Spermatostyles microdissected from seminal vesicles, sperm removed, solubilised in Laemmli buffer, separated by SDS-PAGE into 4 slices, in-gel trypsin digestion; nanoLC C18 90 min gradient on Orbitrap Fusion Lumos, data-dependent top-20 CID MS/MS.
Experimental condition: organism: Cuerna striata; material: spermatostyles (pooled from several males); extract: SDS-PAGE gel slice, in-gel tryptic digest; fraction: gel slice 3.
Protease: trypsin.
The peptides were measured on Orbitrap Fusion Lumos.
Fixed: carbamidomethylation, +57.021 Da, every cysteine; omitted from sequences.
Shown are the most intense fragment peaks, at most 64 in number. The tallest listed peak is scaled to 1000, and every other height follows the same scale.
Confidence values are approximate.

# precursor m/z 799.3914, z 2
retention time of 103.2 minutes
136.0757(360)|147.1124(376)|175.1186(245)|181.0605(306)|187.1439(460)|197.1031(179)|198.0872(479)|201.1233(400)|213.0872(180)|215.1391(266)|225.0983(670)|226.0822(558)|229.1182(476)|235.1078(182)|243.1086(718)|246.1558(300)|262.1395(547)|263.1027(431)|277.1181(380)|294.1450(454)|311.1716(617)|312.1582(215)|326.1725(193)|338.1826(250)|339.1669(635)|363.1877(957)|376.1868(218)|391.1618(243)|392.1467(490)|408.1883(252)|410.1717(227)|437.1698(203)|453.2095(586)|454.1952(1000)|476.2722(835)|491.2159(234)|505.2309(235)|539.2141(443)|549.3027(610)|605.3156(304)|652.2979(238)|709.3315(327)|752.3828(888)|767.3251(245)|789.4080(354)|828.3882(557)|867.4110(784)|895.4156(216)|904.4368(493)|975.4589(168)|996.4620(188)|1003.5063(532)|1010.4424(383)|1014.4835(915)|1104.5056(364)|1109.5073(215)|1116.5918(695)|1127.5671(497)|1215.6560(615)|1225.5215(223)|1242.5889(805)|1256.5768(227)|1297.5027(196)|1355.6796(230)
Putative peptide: QNIDIFDFELTDK
Estimated confidence: 99%
Lower-ranked matches: none close
Mods: none; Monoisotopic mass: 1596.7672 Da; Matched intensity: 64%; Bonds covered: 11 of 12; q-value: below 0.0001
Peak labels: [(147.1124, "y1"), (187.1439, "internal LT-CO"), (201.1233, "internal ID-CO"), (215.1391, "internal LT"), (225.0983, "b2-H2O"), (226.0822, "b2-NH3"), (229.1182, "internal ID"), (235.1078, "internal FD-CO"), (243.1086, "b2"), (262.1395, "y2"), (263.1027, "internal FD"), (277.1181, "internal FE"), (338.1826, "b3-H2O"), (339.1669, "b3-NH3"), (363.1877, "y3"), (376.1868, "internal DIF"), (392.1467, "internal DFE"), (410.1717, "internal FDF"), (453.2095, "b4-H2O"), (454.1952, "b4-NH3"), (476.2722, "y4"), (491.2159, "internal DIFD"), (505.2309, "internal DFEL"), (539.2141, "internal FDFE"), (605.3156, "y5"), (752.3828, "y6"), (828.3882, "b7-H2O"), (867.4110, "y7"), (975.4589, "b8-H2O"), (996.4620, "y8-H2O"), (1014.4835, "y8"), (1104.5056, "b9-H2O"), (1127.5671, "y9"), (1242.5889, "y10"), (1355.6796, "y11")]
Further peaks fit a co-eluting peptide: GLGGVVLVDLSLDDAR, charge 2, m/z 799.94; its peaks: y1 175.1186, y2 246.1558, y7 789.4080, y8 904.4368, y9 1003.5063, y10 1116.5918, y11 1215.6560